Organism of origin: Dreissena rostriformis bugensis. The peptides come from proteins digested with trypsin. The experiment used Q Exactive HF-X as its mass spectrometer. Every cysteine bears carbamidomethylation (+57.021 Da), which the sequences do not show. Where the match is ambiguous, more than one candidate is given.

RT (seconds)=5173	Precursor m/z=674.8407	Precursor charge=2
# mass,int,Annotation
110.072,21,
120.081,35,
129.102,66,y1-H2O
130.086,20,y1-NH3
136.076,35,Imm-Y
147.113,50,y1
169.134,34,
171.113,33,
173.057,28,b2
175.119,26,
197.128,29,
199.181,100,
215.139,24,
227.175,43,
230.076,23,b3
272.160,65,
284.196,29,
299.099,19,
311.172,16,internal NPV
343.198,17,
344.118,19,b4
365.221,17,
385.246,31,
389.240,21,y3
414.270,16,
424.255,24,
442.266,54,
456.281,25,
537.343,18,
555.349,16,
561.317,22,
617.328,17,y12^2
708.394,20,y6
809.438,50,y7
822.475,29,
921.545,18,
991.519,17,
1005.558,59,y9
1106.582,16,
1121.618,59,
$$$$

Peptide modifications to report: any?
No, none.

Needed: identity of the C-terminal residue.
K (lysine).

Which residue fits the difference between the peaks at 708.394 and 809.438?
The two peaks differ by 101.044; this matches threonine (T), residue mass 101.048.

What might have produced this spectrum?
DGGNPVTGYVLEK (confident)

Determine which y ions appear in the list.
y1, y3, y6, y7, y9 and y12.